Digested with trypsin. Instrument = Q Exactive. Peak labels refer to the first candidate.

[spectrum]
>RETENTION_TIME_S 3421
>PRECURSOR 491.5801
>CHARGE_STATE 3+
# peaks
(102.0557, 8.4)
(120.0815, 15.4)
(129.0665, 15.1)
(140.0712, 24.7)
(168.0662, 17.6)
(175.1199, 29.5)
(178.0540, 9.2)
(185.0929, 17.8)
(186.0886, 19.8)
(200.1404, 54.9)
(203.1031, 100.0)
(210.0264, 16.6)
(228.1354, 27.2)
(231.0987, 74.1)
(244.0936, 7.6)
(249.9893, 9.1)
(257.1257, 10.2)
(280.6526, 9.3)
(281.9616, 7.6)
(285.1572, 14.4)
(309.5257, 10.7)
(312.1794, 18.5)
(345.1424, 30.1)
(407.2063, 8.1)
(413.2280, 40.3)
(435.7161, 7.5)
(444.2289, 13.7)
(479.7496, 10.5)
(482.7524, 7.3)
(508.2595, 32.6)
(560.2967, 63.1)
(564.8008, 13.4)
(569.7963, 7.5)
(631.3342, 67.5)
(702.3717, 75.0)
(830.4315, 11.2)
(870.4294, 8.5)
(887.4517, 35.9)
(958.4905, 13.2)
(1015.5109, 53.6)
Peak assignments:
| m/z | ion |
|---|---|
| 175.1199 | y1 |
| 312.1794 | y2 |
| 413.2280 | y3 |
| 560.2967 | y4 |
| 280.6526 | y4++ |
| 631.3342 | y5 |
| 702.3717 | y6 |
| 830.4315 | y7 |
| 887.4517 | y8 |
| 444.2289 | y8++ |
| 958.4905 | y9 |
| 479.7496 | y9++ |
| 1015.5109 | y10 |
| 508.2595 | y10++ |
| 564.8008 | y11++ |
| 231.0987 | b2 |
| 345.1424 | b3 |
| 407.2063 | y7-NH3++ |
| 870.4294 | y8-NH3 |
| 435.7161 | y8-NH3++ |
| 203.1031 | a2 |
| 129.0665 | int(GA) |
| 186.0886 | int(GQ) |
| 200.1404 | int(NL-CO) |
| 228.1354 | int(NL) |
| 244.0936 | int(EN) |
| 257.1257 | int(AGQ) |
| 285.1572 | int(NLG) |
| 102.0557 | immonium E |
| 120.0815 | immonium F |
Peptide: TENLGAGQAAFTHR
Confidence: 0.99
Alternatives: none in contention
Chemical formula: C62H97N21O21; Theoretical neutral mass: 1471.7168 Da; Matched intensity: 87%; Bond coverage: 12 of 13; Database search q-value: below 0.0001